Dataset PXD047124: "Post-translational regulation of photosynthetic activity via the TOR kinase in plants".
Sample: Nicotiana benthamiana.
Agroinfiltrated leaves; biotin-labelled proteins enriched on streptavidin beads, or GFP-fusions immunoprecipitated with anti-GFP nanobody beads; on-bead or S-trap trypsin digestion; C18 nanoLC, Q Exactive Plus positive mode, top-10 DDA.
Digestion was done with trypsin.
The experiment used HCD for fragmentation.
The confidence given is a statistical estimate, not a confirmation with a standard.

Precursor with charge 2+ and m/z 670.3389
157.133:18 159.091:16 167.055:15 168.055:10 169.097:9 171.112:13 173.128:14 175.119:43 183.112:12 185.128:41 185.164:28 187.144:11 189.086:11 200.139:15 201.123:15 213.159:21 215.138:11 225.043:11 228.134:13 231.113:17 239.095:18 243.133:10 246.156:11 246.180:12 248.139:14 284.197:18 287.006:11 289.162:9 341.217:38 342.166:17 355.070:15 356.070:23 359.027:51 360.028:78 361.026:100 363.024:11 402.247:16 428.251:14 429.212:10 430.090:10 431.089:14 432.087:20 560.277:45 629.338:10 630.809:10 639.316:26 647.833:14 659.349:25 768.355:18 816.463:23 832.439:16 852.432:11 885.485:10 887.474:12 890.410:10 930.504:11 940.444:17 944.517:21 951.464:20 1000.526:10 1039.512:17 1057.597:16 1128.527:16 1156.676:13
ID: QFLGM(ox)SDLWVK
Certainty: 0.60
Precursor neutral mass: 1338.663 Da
Explained peaks:
159.091  W immonium
246.180  y2
248.139  a2
429.212  b4-NH3
890.410  b8-H2O
951.464  y8